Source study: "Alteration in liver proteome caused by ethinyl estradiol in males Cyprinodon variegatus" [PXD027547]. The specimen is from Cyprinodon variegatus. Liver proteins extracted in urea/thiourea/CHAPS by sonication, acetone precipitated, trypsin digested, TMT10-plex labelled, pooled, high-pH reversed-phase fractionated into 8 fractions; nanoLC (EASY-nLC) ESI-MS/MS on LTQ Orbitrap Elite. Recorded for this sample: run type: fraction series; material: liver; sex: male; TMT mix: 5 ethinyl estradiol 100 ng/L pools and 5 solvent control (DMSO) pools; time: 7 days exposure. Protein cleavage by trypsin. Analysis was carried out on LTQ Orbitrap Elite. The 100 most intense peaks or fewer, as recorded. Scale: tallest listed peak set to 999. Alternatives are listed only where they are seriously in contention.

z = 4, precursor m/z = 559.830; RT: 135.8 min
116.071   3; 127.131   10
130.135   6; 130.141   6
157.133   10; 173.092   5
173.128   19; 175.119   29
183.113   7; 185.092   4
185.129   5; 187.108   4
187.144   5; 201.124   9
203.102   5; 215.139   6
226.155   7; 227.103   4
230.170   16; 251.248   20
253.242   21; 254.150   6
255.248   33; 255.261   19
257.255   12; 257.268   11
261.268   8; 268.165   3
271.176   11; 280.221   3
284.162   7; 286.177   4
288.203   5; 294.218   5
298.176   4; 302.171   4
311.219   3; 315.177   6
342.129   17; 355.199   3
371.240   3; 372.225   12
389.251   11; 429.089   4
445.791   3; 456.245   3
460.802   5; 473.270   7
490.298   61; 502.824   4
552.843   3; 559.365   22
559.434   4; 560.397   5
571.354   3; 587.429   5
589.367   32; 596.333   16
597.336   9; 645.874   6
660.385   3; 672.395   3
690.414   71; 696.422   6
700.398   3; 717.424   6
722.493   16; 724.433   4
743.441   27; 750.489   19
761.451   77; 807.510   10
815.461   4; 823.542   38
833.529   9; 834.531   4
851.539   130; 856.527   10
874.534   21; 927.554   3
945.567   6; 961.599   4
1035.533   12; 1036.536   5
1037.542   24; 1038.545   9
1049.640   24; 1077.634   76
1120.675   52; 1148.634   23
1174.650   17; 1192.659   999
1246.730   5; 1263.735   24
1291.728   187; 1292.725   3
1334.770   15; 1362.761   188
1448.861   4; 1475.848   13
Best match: (+229.16)-K(+229.16)YTPEDVAIATVTTLR (prob. 99%)
Modified residues: a TMT 6/10/11-plex tag on the N-terminus and a TMT 6/10/11-plex tag on K1 | Chemical formula: C95[13C]8H172N22[15N]2O30 | Calculated mass: 2235.2880 Da | Matched intensity: 85% | Cleavages seen: 14 of 15 | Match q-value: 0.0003 | Measured neutral mass: 2235.291 Da | Stretches of unproven order: P4-E5
Annotation: 127.131 reporter; 130.135 reporter; 130.141 reporter; 157.133 AI-CO internal; 173.092 AT internal; 173.128 TV-CO internal; 175.119 y1; 183.113 TV-H2O internal; 185.092 TT-H2O internal; 185.129 AI internal; 187.144 TL-CO internal; 201.124 TV internal; 203.102 TT internal; 215.139 TL internal; 227.103 PE internal; 230.170 tag ion; 268.165 IAT-H2O internal; 271.176 y2-NH3; 284.162 TVT-H2O internal; 286.177 IAT internal; 288.203 y2; 294.218 b1(2+); 302.171 TVT internal; 342.129 PED internal; 371.240 y3-H2O; 372.225 y3-NH3; 389.251 y3; 473.270 y4-NH3; 490.298 y4; 571.354 y5-H2O; 587.429 b1; 589.367 y5; 690.414 y6; 722.493 a2; 743.441 y7-H2O; 750.489 b2; 761.451 y7; 815.461 b11-H2O(2+); 823.542 a3; 833.529 b3-H2O; 834.531 b3-H2O 13C; 851.539 b3; 856.527 y8-H2O; 874.534 y8; 927.554 y9-H2O; 945.567 y9; 1049.640 a5; 1077.634 b5; 1174.650 b6-H2O; 1192.659 b6; 1263.735 a7; 1291.728 b7; 1292.725 b7 13C; 1334.770 a8; 1362.761 b8; 1475.848 b9